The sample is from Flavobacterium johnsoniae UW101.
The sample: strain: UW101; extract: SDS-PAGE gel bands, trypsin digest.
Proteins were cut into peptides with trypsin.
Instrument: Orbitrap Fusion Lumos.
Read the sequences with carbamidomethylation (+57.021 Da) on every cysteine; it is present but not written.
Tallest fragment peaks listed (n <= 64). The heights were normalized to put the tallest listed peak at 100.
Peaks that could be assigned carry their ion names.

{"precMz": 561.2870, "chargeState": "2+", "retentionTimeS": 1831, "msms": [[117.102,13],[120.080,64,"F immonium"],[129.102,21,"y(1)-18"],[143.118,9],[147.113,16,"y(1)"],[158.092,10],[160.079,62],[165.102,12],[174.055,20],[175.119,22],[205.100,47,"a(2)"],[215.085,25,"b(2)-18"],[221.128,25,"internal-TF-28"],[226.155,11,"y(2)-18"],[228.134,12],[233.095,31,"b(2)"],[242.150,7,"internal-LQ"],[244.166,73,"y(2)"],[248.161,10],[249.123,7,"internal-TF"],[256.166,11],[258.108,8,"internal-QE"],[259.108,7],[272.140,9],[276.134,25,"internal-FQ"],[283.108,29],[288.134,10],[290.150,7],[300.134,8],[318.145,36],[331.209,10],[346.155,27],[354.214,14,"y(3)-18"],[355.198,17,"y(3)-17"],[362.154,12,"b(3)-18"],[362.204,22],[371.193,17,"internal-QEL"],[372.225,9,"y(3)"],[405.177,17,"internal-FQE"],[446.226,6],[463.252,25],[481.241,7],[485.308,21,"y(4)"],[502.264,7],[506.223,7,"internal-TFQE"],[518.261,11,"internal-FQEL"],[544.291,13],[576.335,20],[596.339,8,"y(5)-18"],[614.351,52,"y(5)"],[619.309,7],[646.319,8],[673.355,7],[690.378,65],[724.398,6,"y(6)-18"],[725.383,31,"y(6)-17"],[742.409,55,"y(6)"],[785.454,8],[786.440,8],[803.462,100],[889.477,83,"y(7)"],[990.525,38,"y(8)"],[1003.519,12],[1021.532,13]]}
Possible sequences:
1) MTFQELQPK, very strong
Calculated mass: 1120.5587 Da
Intensity explained: 54%
Bonds covered: 8 of 8
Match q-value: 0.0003
Species: Flavobacterium johnsoniae
Neutral mass: 1120.559 Da
Order taken from the database: none